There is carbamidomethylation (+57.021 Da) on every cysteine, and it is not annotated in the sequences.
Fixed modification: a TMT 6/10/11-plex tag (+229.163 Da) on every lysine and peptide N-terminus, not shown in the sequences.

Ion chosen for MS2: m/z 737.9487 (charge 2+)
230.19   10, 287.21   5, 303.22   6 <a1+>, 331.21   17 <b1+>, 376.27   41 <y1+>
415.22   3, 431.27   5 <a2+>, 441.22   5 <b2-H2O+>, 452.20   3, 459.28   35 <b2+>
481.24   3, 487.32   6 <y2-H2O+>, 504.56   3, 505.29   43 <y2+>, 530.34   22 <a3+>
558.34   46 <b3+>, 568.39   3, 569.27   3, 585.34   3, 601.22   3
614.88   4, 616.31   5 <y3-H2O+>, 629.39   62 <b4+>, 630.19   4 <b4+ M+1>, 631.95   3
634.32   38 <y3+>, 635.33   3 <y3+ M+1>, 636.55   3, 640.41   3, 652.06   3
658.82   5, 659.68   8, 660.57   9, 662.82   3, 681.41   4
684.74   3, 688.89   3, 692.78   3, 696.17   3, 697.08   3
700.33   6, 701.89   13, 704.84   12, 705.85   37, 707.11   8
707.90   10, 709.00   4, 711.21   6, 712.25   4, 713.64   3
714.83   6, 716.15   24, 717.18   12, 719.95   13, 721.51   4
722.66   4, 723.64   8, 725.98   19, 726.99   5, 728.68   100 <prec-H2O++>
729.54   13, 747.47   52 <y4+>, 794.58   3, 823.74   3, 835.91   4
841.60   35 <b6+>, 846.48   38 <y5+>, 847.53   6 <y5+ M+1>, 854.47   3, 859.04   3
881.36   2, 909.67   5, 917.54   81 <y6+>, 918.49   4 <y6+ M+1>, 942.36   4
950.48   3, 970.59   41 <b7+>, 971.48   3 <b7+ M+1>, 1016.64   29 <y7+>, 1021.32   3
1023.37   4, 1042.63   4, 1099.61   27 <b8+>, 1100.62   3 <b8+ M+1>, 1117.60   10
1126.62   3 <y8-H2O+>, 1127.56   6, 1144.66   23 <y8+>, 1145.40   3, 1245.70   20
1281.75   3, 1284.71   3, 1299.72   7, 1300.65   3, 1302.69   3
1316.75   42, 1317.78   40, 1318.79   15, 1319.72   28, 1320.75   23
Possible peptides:
1. TQVAVLEEK - confident
PTMs: only the fixed ones; Elemental formula: C60[13C]8H117N13[15N]2O20; Bond coverage: 8 of 8; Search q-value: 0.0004; Protein match: Centriolin (CNTRL, Q7Z7A1); Location: 1729-1737; Organism: Homo sapiens; Precursor neutral mass: 1473.883 Da

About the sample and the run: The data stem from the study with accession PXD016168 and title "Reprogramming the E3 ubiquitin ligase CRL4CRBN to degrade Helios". The sample was sourced from Homo sapiens. The sample: run type: fraction series; strain: Jurkat; material: cells; health: T-cell acute lymphoblastic leukemia cell line; time: 4 hours; tmt channels: vehicle (DMSO) x3, ALV1 1 µM, ALV2 1 µM; fraction: 2. Digestion protease: trypsin. The spectra come from Orbitrap Fusion Lumos, and fragmentation was by CID. MS2 resolution: low (0.5 m/z tolerance).